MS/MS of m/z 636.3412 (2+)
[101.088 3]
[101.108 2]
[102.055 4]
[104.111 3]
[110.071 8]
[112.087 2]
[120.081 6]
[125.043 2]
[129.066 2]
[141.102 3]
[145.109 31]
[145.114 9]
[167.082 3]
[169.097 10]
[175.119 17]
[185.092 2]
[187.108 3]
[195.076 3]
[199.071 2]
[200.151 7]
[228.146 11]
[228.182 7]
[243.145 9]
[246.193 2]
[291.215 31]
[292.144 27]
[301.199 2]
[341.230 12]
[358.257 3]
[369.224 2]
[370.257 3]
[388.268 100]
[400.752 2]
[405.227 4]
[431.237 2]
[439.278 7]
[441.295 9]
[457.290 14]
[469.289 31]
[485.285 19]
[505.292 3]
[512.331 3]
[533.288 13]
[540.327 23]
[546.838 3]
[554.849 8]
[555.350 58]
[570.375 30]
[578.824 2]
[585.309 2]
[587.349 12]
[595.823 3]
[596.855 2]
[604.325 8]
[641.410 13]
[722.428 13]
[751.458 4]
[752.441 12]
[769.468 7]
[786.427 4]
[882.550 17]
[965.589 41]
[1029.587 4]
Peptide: (itraq4)-M(ox)LQAIS(ph)PK(itraq4) - possible or (itraq4)-M(ox)LQALS(ph)PK(itraq4) - unlikely
I/L variants: identical fragment masses.
Ion assignments, taking the likeliest candidate:
y(2)	388.268
b(3)-CH4SO	469.289
tag ion	145.109
y(1)	291.215
y(4)-H3PO4	570.375
b(1)	292.144
b(4)-CH4SO	540.327
y(7)-H3PO4	882.550
y(3)-H3PO4	457.290
y(5)-H3PO4	641.410
b(3)	533.288
p-H3PO4 2+	587.349
b(2)-CH4SO	341.230
b(4)	604.325
y(6)-H3PO4	769.468
b(2)	405.227
b(6)-H3PO4	786.427
a(3)	505.292
y(2)-H2O	370.257

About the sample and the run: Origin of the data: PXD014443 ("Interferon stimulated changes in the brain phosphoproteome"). Material from Mus musculus was analysed. Sample conditions: material: primary astrocytes; extract: singly phosphorylated peptides; fraction: 2. Protease for the digest: trypsin. Data acquired on Q Exactive.